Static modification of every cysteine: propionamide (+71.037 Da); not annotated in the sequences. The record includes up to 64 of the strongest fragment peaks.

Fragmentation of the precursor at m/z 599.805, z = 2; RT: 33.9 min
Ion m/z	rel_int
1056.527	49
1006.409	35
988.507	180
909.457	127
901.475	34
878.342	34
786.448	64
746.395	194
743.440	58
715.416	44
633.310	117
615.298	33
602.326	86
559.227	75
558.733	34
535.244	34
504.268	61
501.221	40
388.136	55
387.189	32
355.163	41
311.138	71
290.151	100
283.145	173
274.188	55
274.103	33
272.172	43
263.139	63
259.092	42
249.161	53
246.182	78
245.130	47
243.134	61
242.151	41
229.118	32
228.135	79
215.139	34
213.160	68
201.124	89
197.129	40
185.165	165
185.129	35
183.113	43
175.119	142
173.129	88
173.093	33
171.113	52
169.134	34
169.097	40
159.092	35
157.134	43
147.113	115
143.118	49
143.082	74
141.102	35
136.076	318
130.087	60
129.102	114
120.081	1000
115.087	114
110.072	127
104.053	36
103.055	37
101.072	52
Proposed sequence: AAFYIEEEVK
Estimated probability: 99%
Explained intensity: 58%; Bond coverage: 7 of 9; Order not shown by the fragments: none
Peak annotations: a2 = 115.087, imm. F = 120.081, y1-H2O = 129.102, y1-NH3 = 130.087, imm. Y = 136.076, b2 = 143.082, y1 = 147.113, internal-EV-CO = 201.124, internal-IE-CO = 215.139, internal-EV = 229.118, internal-IE = 243.134, y2 = 246.182, internal-EE = 259.092, internal-FY-CO = 283.145, b3 = 290.151, internal-FY = 311.138, internal-EEE = 388.136, internal-IEEE = 501.221, y4 = 504.268, internal-YIEE = 535.244, y5-H2O = 615.298, y5 = 633.310, y6 = 746.395, y7 = 909.457, y8 = 1056.527

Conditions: Proteolysis: trypsin. The peptides were measured on Q Exactive.